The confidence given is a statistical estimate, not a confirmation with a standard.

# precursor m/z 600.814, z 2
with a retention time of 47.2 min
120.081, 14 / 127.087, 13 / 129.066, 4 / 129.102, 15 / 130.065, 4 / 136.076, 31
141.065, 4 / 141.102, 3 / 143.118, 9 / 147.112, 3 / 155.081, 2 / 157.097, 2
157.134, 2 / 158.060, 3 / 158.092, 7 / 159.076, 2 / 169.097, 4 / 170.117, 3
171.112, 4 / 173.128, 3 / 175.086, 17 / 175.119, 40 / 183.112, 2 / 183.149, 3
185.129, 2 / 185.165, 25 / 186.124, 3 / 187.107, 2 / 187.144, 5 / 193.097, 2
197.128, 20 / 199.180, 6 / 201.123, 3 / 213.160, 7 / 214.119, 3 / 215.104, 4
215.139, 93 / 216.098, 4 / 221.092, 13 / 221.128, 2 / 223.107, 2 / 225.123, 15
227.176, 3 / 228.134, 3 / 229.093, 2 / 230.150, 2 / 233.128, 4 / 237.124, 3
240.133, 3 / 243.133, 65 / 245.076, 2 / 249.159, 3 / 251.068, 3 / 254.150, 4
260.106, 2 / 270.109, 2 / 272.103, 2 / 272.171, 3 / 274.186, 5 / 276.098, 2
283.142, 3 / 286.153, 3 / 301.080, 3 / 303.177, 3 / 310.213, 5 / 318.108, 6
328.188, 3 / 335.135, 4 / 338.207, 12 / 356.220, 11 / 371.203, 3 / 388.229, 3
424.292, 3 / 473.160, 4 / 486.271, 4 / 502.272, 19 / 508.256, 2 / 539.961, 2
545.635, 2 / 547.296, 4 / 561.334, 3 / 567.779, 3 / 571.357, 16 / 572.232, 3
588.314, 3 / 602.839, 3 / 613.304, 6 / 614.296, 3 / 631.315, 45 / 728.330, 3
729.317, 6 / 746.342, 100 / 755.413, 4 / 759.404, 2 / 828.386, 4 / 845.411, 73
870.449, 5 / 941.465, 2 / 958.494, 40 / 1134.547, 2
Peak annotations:
| m/z | ion |
|---|---|
| 175.119 | y1 |
| 274.186 | y2 |
| 388.229 | y3 |
| 502.272 | y4 |
| 631.315 | y5 |
| 746.342 | y6 |
| 845.411 | y7 |
| 958.494 | y8 |
| 243.133 | b2 |
| 356.220 | b3 |
| 158.092 | y1-NH3 |
| 371.203 | y3-NH3 |
| 613.304 | y5-H2O |
| 728.330 | y6-H2O |
| 729.317 | y6-NH3 |
| 828.386 | y7-NH3 |
| 941.465 | y8-NH3 |
| 225.123 | b2-H2O |
| 338.207 | b3-H2O |
| 215.139 | a2 |
| 185.165 | int. LV-CO |
| 186.124 | int. NV-CO |
| 187.107 | int. VD-CO |
| 199.180 | int. LL-CO |
| 213.160 | int. LV |
| 214.119 | int. NV |
| 215.104 | int. VD |
| 227.176 | int. LL |
| 229.093 | int. NN |
| 245.076 | int. DE |
| 328.188 | int. LVD |
| 473.160 | int. DENN |
Proposed sequence: ELLVDENNVR, secure, 99%
Modifications: none | Elemental formula: C50H85N15O19 | Calculated monoisotopic mass: 1199.6146 Da | Source protein: Serine/threonine-protein phosphatase (PTSG_04391, F2U8E9) | Position in protein: 34-43 | Precursor neutral mass: 1199.613 Da | Residues whose order the peaks leave open: E1-L2

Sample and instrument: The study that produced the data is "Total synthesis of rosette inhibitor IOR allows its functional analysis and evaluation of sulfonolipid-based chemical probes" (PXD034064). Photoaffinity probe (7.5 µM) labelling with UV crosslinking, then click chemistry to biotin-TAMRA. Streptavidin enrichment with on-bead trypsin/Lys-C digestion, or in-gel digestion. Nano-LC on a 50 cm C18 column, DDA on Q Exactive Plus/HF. Digestion protease: trypsin.